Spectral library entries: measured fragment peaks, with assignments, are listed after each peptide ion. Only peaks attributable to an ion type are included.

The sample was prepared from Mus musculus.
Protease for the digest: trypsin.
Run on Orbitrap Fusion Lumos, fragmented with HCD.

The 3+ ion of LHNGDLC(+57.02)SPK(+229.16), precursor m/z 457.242
133.043 (rel. int. 20.43)(immonium C(cam))  172.071 (rel. int. 5.14)(int(NG))  223.155 (rel. int. 5.27)(a2)  230.170 (rel. int. 29.35)(whole tag)  237.168 (rel. int. 34.86)(y2++)  251.150 (rel. int. 31.74)(b2)  252.109 (rel. int. 6.49)(int(HN))  269.124 (rel. int. 4.83)(b5++)  287.098 (rel. int. 7.79)(int(NGD))  365.193 (rel. int. 4.64)(b3)
376.276 (rel. int. 88.23)(y1)  422.214 (rel. int. 2.63)(b4)  424.157 (rel. int. 18.96)(int(HNGD))  473.328 (rel. int. 100.00)(y2)  509.247 (rel. int. 4.13)(a5)  519.232 (rel. int. 5.96)(b5-H2O)  520.216 (rel. int. 3.98)(b5-NH3)  537.241 (rel. int. 42.87)(b5)  542.350 (rel. int. 2.34)(y3-H2O)  560.360 (rel. int. 18.97)(y3)
622.331 (rel. int. 6.29)(a6)  633.298 (rel. int. 2.93)(b6-NH3)  650.325 (rel. int. 13.54)(b6)
Confidence: 99%

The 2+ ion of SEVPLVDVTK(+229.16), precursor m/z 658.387
183.149 (rel. int. 74.56)(int(PL-CO))  185.165 (rel. int. 10.45)(int(LV-CO))  189.087 (rel. int. 27.37)(a2)  197.128 (rel. int. 5.04)(int(VP))  211.144 (rel. int. 71.53)(int(PL))  213.160 (rel. int. 6.84)(int(LV))  217.082 (rel. int. 64.11)(b2)  230.170 (rel. int. 24.85)(whole tag)  298.140 (rel. int. 2.98)(b3-H2O)  310.212 (rel. int. 16.26)(int(VPL))
314.171 (rel. int. 2.71)(int(VDV))  316.150 (rel. int. 10.55)(b3)  328.187 (rel. int. 3.94)(int(LVD))  376.276 (rel. int. 48.90)(y1)  413.203 (rel. int. 3.73)(b4)  425.239 (rel. int. 26.83)(int(PLVD))  477.323 (rel. int. 77.93)(y2)  508.276 (rel. int. 2.63)(b5-H2O)  524.308 (rel. int. 3.97)(int(PLVDV))  576.392 (rel. int. 56.49)(y3)
691.418 (rel. int. 100.00)(y4)  790.486 (rel. int. 68.80)(y5)  903.571 (rel. int. 15.77)(y6)  1000.622 (rel. int. 17.46)(y7)
Confidence: 99%